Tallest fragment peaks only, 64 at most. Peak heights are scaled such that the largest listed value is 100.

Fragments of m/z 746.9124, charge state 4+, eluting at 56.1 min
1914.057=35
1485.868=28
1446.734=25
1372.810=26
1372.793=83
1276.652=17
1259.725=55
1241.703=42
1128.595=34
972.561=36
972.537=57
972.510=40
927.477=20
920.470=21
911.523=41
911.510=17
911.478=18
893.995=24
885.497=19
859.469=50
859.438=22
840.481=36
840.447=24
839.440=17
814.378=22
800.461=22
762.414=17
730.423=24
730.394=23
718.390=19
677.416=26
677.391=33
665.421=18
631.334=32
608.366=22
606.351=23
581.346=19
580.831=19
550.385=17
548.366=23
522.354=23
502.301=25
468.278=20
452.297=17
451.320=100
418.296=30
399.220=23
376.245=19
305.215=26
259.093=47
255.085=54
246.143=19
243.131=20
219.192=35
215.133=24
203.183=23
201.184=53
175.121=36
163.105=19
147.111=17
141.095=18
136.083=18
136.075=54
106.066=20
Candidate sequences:
  (itraq8)-AIREELGSVIIGGGEAGVIEVEDIVR (secure, 99%)
PTMs: an iTRAQ 8-plex tag on the N-terminus
Molecular formula: C123[13C]7H222N35[15N]O43
Monoisotopic mass: 2983.6497 Da
Mass error: -9.8 ppm
Intensity explained: 26%
Bonds covered: 13 of 25
Order not fixed by the main ion series: I2-S8, G14-G17, D23-V25
Marked peaks:
  175.121 y1
  502.301 y4
  631.334 y5
  730.423 y6
  859.438 y7
  972.537 y8
  376.245 b1
  580.831 b8 2+
  1259.725 b9
  1372.810 b10
  1485.868 b11
  800.461 b13 2+
  1914.057 b17
  885.497 b5-H2O
  1241.703 b9-H2O
  305.215 cleaved tag

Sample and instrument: Origin (species): Arachis hypogaea. Conditions of this sample: run type: fraction series; material: shell; extract: high-pH reversed-phase peptide fraction; itraq channels: mixed treatment conditions. For digestion, trypsin was used. MS used: TripleTOF 5600.